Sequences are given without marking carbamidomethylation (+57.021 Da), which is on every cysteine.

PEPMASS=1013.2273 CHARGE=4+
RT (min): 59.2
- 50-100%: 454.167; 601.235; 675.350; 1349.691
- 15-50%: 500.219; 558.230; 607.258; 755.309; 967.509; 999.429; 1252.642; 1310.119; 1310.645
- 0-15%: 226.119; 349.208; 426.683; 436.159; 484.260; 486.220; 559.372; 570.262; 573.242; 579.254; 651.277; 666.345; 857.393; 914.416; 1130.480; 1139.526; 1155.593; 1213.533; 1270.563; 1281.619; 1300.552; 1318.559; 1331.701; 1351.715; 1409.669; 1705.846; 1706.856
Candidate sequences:
  (carb)-EGSHFPGPFMTSIGPAESHPHTPQMPPSTPSSSFLTTK (prob. 0.90)
Modifications: carbamylation on the N-terminus | Calculated monoisotopic mass: 4048.8724 Da | Cleavages seen: 16 of 37 | Taxon: Homo sapiens | Observed mass: 4048.880 Da | Order not fixed by the main ion series: E1-H4, P6-G7, T11-S12, P15-T22, P23-Q24, S28-T29, P30-L35, T36-K38
Identified fragments: 349.208 -> y3+, 967.509 -> y9+, 484.260 -> y9++, 1155.593 -> y11+, 1252.642 -> y12+, 1349.691 -> y13+, 675.350 -> y13++, 1705.846 -> y16+, 1281.619 -> y24++, 1310.119 -> y25++, 454.167 -> b4+, 601.235 -> b5+, 755.309 -> b7+, 426.683 -> b8++, 999.429 -> b9+, 500.219 -> b9++, 1130.480 -> b10+, 1318.559 -> b12+, 857.393 -> b24+++, 666.345 -> y13-H2O++, 436.159 -> b4-H2O+, 607.258 -> b11-H2O++, 1300.552 -> b12-H2O+, 573.242 -> a5+, 226.119 -> internal PQ, 1706.856 -> y16+ M+1

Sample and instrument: Sample: Homo sapiens. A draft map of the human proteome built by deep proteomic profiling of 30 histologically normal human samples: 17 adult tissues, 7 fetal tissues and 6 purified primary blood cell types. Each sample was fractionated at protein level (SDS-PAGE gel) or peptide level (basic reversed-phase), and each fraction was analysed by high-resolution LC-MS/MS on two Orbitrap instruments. Cleavage enzyme: trypsin. Frag. method: HCD.